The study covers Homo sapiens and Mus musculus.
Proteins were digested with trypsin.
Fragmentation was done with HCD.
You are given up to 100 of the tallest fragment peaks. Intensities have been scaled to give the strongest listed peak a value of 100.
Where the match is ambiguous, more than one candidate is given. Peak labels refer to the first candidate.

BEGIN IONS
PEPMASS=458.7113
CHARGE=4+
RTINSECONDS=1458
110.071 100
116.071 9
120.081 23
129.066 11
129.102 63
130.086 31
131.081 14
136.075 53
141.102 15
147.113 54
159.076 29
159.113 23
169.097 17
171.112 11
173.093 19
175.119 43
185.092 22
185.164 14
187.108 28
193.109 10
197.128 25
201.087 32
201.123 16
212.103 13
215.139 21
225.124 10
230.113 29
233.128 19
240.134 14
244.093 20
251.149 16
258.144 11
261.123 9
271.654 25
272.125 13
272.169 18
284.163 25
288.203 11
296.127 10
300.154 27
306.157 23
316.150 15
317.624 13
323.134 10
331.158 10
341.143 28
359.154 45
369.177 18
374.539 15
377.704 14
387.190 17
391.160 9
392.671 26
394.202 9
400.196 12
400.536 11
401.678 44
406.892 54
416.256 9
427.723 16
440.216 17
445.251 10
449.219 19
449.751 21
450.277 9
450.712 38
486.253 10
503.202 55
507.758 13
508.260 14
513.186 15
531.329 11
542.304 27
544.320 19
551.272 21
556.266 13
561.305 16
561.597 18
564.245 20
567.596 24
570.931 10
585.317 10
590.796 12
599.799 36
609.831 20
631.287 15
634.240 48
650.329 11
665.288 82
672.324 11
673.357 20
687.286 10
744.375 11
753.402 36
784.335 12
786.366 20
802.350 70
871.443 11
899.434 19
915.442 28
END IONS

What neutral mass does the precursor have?
Result 1830.816 Da; calc: (m/z − 1.00728) × 4.

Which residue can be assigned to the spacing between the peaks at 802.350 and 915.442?
A gap of 113.092 fits leucine or isoleucine (L/I), residue mass 113.084.

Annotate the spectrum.
y1 +R = 175.12 | y2 +M = 306.16 | y4 +EE = 564.25 | y5 +T = 665.29 | y6 +H = 802.35 | y6^2+ = 401.68 | y7 +L = 915.44 | y8^2+ +V = 507.76 | y9^2+ +S = 551.27 | y10^2+ +P = 599.80 | y10^3+ = 400.20 | y14^3+ = 567.60 | b3 +MCR = 391.16 | b5 +QD = 634.24 | b5^2+ = 317.62 | y6-18 = 784.34 | y6-18^2+ = 392.67 | y7-18^2+ = 449.22 | y10-18^2+ = 590.80 | internal QDP = 341.14 | internal CRQD = 503.20 | immonium H = 110.07 | y8^2+ isotope = 508.26

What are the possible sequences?
* MCRQDPSVLHTEEMR	0.99